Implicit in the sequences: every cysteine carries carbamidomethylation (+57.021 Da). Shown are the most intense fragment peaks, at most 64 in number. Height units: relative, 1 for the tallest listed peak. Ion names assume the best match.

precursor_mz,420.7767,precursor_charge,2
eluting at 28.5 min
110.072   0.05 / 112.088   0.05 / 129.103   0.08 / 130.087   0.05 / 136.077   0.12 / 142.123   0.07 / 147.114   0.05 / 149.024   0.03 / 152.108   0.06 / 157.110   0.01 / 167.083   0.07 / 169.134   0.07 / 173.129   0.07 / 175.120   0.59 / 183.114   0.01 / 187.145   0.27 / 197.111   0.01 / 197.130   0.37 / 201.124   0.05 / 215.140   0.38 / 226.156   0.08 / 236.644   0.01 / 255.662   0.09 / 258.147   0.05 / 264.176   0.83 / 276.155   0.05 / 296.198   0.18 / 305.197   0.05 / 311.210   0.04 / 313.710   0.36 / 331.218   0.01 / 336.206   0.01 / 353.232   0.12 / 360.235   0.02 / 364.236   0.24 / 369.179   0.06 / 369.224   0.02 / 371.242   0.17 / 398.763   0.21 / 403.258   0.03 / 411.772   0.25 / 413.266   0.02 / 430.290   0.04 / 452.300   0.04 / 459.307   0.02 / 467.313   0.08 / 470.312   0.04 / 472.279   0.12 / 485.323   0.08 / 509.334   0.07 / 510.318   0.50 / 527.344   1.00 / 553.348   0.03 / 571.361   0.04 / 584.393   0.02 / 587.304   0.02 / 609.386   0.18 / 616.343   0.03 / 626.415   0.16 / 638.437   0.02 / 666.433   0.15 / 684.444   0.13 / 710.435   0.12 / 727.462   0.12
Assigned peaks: 112.088 = immonium R-NH3, 157.110 = y1-H2O, 173.129 = int. TV-CO, 175.120 = y1, 183.114 = int. TV-H2O, 187.145 = a2, 197.130 = b2-H2O, 201.124 = int. TV, 215.140 = b2, 255.662 = y4-NH3++, 264.176 = y4++, 296.198 = b3-H2O, 305.197 = y5-NH3++, 313.710 = y5++, 353.232 = int. PVR, 364.236 = y6++, 411.772 = p-H2O++, 413.266 = y3-NH3, 430.290 = y3, 452.300 = int. VPVR, 509.334 = y4-H2O, 510.318 = y4-NH3, 527.344 = y4, 609.386 = y5-NH3, 626.415 = y5, 638.437 = a6, 666.433 = b6, 710.435 = y6-NH3, 727.462 = y6
Peptide candidates:
1) LTVPVRR - very strong, 99%
Mods: none
Chemical formula: C37H69N13O9
Theoretical neutral mass: 839.5341 Da
Taxon: Homo sapiens
Observed mass: 839.539 Da

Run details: Species of origin: Homo sapiens. Digestion of the proteins employed trypsin. Fragmentation was carried out by HCD.